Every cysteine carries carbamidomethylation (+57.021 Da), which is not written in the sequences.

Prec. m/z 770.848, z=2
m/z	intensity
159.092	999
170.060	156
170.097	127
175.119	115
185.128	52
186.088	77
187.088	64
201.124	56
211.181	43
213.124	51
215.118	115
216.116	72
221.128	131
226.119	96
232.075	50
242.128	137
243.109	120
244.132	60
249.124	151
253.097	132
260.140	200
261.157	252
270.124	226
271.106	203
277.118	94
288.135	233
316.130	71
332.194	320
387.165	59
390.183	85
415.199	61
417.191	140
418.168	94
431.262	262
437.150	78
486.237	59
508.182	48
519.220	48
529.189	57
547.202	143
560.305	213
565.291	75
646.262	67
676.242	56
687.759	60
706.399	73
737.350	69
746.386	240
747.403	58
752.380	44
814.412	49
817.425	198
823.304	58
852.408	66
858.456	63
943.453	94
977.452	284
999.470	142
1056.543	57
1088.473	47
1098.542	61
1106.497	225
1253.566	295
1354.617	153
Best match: WTFECAWEVANK
ID confidence: very strong
Other candidates: -
Modified residues: only the fixed ones | Explained intensity: 63% | Bonds covered: 10 of 11 | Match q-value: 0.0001
Ion assignments:
m/z 159.092: imm W
m/z 221.128: internal-TF-CO
m/z 232.075: internal-CA
m/z 244.132: y2-NH3
m/z 249.124: internal-TF
m/z 260.140: a2
m/z 261.157: y2
m/z 270.124: b2-H2O
m/z 277.118: internal-FE
m/z 288.135: b2
m/z 316.130: internal-WE
m/z 332.194: y3
m/z 387.165: internal-AWE
m/z 415.199: internal-WEV
m/z 417.191: b3-H2O
m/z 431.262: y4
m/z 437.150: internal-FEC
m/z 486.237: internal-AWEV
m/z 547.202: internal-ECAW
m/z 560.305: y5
m/z 746.386: y6
m/z 817.425: y7
m/z 977.452: y8
m/z 1106.497: y9
m/z 1253.566: y10
m/z 1354.617: y11
Likely co-fragmented peptide: ANEEVFTADGWFR (2+, m/z 771.36): y1 175.119, b2 186.088, y4 565.291, y7 852.408, y8 999.470, y9 1098.542

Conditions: Source species: Bombyx mori. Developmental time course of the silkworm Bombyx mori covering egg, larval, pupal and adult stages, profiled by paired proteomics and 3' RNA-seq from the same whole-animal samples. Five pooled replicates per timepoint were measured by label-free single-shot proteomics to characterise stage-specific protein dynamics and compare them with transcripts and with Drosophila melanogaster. Enzymatic digestion was performed using trypsin. Spectra were acquired by HCD fragmentation; the instrument was Orbitrap Exploris 480.